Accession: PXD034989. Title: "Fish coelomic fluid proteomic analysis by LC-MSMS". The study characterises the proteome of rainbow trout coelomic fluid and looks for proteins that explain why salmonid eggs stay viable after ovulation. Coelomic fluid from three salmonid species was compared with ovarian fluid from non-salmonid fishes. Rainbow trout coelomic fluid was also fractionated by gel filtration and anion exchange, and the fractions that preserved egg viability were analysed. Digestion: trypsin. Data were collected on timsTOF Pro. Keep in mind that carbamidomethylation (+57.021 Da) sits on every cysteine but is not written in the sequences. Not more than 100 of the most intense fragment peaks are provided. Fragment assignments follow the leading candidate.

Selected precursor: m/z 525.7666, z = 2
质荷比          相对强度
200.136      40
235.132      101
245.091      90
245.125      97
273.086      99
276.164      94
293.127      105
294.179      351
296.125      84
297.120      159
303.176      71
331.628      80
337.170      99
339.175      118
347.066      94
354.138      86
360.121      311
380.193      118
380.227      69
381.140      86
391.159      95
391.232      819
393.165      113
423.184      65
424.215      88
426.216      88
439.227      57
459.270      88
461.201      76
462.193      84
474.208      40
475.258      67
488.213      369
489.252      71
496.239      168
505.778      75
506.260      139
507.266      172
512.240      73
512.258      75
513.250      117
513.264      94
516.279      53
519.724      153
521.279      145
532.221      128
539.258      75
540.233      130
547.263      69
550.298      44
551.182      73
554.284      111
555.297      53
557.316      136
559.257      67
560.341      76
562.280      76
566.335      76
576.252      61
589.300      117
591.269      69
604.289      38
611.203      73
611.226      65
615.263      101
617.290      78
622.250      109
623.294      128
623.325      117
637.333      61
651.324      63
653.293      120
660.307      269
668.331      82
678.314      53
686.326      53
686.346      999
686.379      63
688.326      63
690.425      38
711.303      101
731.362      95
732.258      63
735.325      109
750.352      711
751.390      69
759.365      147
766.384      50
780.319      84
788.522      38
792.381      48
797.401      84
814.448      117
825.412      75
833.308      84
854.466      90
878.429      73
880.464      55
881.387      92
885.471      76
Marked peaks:
y6-CH4SO: 686.346
y3: 391.232
y6: 750.352
int. KPM[Oxidation]D: 488.213
y2: 294.179
int. PM[Oxidation]D: 360.121
b6: 660.307
y4: 506.260
y5: 653.293
y4-NH3(2+): 245.125
y7: 878.429
b4-H2O: 380.227
Candidate peptides:
- TAKPM[Oxidation]DPFK (99%)
Elemental formula: C47H75N11O14S
Bond coverage: 6 of 8
Residues whose order the peaks leave open: T1-A2, F8-K9